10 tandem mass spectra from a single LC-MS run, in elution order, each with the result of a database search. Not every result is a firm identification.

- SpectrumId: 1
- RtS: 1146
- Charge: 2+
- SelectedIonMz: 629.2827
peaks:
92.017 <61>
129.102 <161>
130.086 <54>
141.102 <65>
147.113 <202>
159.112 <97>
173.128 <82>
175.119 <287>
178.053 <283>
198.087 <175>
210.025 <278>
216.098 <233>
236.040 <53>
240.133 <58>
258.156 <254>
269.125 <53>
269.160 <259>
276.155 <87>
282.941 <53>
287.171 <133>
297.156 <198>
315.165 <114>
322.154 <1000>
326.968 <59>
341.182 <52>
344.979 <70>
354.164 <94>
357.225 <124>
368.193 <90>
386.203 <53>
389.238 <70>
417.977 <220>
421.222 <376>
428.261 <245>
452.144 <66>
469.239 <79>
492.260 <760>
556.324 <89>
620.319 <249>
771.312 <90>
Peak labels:
mz,ion
175.119,y1
322.154,y2
421.222,y3
492.260,y4
620.319,y5
771.312,y6
216.098,b3
315.165,b4
386.203,b5
258.156,y2-CH4SO
357.225,y3-CH4SO
428.261,y4-CH4SO
556.324,y5-CH4SO
198.087,b3-H2O
297.156,b4-H2O
368.193,b5-H2O
469.239,b6-H2O
287.171,a4
452.144,internal-ATC[Trioxidation]Q
Peptide candidates:
- AGSVATC[Trioxidation]QAVM[Oxidation]R | 90%
Precursor error: +1.5 ppm | Backbone bonds with an ion: 9 of 11 | From protein: Pre-mRNA-processing factor 6 (PRPF6, O94906)

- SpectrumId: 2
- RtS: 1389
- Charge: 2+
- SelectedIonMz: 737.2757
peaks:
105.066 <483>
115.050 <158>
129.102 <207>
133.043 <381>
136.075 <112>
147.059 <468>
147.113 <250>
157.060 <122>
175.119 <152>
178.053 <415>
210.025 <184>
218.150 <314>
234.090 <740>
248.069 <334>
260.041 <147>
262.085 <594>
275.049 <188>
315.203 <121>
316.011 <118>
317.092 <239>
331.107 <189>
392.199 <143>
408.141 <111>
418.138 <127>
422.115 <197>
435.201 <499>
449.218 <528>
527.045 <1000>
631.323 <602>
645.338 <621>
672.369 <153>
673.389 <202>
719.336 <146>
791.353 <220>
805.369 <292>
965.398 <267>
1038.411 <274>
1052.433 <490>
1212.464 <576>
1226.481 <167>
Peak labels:
mz,ion
147.113,y1
218.150,y2
435.201,y4
645.338,y6
805.369,y7
965.398,y8
1052.433,y9
1212.464,y10
262.085,b2
422.115,b3
129.102,y1-H2O
234.090,a2
133.043,immonium C(cam)
Peptide candidates:
- SC[Propionamide]C[Carbamidomethyl]SC[Carbamidomethyl]C[Carbamidomethyl]PLGC[Carbamidomethyl]AK | 75%

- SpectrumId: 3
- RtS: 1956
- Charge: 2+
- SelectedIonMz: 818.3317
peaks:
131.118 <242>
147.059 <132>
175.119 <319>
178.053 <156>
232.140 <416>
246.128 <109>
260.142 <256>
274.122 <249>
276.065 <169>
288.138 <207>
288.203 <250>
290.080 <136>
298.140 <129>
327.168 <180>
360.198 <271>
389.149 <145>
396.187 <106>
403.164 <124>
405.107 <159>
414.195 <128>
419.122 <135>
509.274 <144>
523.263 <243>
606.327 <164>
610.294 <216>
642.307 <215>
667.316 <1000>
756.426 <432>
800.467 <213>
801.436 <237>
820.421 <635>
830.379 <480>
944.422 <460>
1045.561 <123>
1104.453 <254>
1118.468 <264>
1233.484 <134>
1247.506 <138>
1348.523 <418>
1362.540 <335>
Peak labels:
mz,ion
175.119,y1
232.140,y2
360.198,y3
523.263,y4
610.294,y5
667.316,y6
830.379,y7
944.422,y8
1118.468,y9
1247.506,y10
1362.540,y11
274.122,b2
389.149,b3
246.128,a2
276.065,internal-C[Carbamidomethyl]D
405.107,internal-C[Carbamidomethyl]DE
419.122,internal-DEC[Propionamide]
Peptide candidates:
- IC[Carbamidomethyl]DEC[Propionamide]NYGSYQGR | 90%
Precursor error: +2.1 ppm | Backbone bonds with an ion: 11 of 12 | From protein: PHD finger-like domain-containing protein 5A (PHF5A, Q7RTV0)

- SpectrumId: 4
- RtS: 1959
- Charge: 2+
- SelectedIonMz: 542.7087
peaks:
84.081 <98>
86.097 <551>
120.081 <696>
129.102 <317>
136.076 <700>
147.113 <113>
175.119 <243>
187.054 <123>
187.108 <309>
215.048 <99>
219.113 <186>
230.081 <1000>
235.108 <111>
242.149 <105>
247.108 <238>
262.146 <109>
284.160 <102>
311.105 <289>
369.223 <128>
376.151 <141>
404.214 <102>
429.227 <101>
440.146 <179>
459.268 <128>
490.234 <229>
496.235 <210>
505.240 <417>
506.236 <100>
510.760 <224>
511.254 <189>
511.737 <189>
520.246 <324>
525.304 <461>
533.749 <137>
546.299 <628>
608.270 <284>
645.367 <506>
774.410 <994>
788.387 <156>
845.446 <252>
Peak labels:
mz,ion
147.113,y1
404.214,y4
608.270,y6
215.048,b2
129.102,y1-H2O
187.054,a2
84.081,immonium K-NH3
120.081,immonium F
Peptide candidates:
- C[Pyro-carbamidomethyl]ADFGM[Oxidation]AADK | 40%

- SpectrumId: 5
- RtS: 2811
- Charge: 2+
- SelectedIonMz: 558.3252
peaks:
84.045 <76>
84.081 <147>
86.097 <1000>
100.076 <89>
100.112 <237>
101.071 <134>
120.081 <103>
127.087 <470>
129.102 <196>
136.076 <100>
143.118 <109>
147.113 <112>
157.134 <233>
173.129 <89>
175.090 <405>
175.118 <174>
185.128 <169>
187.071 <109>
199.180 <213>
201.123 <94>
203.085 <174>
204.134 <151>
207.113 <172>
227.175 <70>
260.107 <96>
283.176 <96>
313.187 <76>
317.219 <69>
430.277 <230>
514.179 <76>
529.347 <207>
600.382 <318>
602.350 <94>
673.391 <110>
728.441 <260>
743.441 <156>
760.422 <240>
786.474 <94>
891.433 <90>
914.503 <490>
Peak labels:
mz,ion
147.113,y1
204.134,y2
317.219,y3
760.422,y8
185.128,b2
129.102,y1-H2O
157.134,a2
84.045,immonium E-H2O
84.081,immonium K-NH3
86.097,immonium L/I
Peptide candidates:
- LAK[Carbamyl]GESGILGK | 40%

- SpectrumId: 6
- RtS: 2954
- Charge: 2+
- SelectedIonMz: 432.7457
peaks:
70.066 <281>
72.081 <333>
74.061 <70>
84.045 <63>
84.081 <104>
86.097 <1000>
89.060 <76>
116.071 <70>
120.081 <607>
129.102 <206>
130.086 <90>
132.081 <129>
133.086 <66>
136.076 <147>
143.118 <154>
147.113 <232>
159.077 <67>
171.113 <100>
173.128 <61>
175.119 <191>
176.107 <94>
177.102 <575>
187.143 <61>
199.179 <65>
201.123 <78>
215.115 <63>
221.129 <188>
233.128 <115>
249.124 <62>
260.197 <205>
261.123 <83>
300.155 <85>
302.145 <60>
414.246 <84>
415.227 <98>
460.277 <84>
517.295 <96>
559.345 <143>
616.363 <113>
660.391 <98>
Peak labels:
mz,ion
147.113,y1
260.197,y2
460.277,y4
559.345,y5
660.391,y6
129.102,y1-H2O
130.086,y1-NH3
177.102,a1
143.118,internal-VA-CO
171.113,internal-VA
173.128,internal-TV-CO
201.123,internal-TV
300.155,internal-VAE
72.081,immonium V
74.061,immonium T
84.045,immonium E-H2O
84.081,immonium K-NH3
86.097,immonium L/I
120.081,immonium F
Peptide candidates:
- [Carbamidomethyl]-FTVAELK | 45%
- FTVAE[Carbamidomethyl]LK | 10%
These differ only in where the modification sits.

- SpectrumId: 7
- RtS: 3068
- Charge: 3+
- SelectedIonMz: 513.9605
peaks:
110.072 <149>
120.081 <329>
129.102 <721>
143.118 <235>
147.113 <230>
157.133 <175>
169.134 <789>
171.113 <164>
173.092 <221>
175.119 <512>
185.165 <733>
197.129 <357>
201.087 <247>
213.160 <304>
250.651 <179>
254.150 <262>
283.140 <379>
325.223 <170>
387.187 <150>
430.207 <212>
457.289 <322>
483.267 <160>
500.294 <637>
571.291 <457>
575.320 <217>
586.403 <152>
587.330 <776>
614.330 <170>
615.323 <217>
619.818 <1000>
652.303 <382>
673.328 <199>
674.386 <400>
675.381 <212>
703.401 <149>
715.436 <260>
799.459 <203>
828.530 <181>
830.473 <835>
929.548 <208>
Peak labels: -
Peptide candidates: not identified

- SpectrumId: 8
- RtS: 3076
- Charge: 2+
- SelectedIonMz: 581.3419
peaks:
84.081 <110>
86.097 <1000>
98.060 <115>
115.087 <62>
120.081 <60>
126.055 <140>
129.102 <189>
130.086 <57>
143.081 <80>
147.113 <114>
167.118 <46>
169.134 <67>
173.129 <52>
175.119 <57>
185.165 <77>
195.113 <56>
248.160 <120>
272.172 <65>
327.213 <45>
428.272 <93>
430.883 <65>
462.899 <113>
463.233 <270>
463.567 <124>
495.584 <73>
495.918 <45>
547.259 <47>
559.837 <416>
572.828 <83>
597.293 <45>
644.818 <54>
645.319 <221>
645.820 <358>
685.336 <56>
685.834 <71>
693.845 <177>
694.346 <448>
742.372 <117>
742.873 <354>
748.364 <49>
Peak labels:
mz,ion
147.113,y1
248.160,y2
327.213,b3
129.102,y1-H2O
130.086,y1-NH3
572.828,prec-NH3++
84.081,immonium K-NH3
86.097,immonium L/I
Peptide candidates:
- IGRPGYK[Carbamyl]VTK | 35%

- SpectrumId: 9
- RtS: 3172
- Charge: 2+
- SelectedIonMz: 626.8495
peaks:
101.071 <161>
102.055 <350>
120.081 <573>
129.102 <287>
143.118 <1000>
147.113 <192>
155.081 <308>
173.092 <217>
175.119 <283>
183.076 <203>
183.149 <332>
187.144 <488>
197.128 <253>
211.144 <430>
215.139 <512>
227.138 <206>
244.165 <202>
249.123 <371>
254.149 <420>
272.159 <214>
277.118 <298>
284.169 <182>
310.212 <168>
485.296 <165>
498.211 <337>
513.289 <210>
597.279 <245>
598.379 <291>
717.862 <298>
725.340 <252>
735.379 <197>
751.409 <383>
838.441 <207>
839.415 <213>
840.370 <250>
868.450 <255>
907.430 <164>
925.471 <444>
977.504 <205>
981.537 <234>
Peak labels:
mz,ion
147.113,y1
284.169,y2
751.409,y6
838.441,y7
925.471,y8
215.139,b2
129.102,y1-H2O
197.128,b2-H2O
310.212,b3-H2O
187.144,a2
Peptide candidates:
- LTISSPLE[Carbamidomethyl]AHK | 65%

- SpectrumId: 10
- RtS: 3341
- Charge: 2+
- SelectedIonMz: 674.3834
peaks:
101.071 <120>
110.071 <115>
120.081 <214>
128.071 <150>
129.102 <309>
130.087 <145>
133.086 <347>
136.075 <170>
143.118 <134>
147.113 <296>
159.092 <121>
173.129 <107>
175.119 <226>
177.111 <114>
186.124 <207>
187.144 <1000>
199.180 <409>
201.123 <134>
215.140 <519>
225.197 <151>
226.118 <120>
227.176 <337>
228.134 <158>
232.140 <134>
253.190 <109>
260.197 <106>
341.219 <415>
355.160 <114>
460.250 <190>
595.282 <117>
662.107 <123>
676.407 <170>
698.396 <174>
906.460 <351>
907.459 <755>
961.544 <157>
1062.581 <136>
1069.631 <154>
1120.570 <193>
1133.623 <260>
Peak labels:
mz,ion
147.113,y1
260.197,y2
676.407,y6
961.544,y8
1062.581,y9
1133.623,y10
215.140,b2
129.102,y1-H2O
130.087,y1-NH3
1069.631,y10-CH4SO
187.144,a2
Peptide candidates:
- TLATD[Carbamidomethyl]ILM[Oxidation]GVLK | 75%

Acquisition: Sample organism: Homo sapiens. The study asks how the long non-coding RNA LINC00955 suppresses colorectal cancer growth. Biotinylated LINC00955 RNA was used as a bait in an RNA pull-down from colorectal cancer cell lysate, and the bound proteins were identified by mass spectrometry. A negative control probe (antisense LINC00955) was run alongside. Digestion protease: trypsin. The measurements used Q Exactive HF as the mass spectrometer and HCD for fragmentation.